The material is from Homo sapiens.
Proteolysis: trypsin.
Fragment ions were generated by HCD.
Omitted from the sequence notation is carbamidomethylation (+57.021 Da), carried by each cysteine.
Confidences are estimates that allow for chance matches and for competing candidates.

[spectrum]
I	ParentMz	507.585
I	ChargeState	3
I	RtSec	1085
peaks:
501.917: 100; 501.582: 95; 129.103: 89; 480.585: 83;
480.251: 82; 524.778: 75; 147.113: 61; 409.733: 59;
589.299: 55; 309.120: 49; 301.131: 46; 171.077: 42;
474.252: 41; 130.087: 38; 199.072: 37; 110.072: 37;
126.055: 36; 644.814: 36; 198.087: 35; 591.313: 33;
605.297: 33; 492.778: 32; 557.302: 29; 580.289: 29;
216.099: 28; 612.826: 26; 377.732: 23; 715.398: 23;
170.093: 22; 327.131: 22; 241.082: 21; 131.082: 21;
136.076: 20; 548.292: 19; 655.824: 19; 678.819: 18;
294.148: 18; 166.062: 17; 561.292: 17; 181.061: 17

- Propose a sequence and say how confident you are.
  QSQETEARPSIM[Oxidation]K
Conf.: secure, 99%
Also possible: -

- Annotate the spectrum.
  129.103: y1-18, 130.087: y1-17, 147.113: y1, 198.087: b2-18, 199.072: b2-17, 216.099: b2, 294.148: y2, 327.131: b3-17, 377.732: y7-64^2, 409.733: y7^2, 474.252: y8^2, 492.778: y9-64^2, 501.582: precursor-18^3, 501.917: precursor-17^3, 524.778: y9^2, 557.302: y10-64^2, 580.289: y10-18^2, 589.299: y10^2, 591.313: y5, 605.297: b11-18^2, 644.814: y11-17^2, 678.819: b12-18^2

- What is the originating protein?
  Zinc finger protein 638 (ZNF638, Q14966), residues 1489 to 1501.

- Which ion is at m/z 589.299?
  The ion y10^2 accounts for m/z 589.299: the last 10 residues (ETEARPSIMK), charge 2+.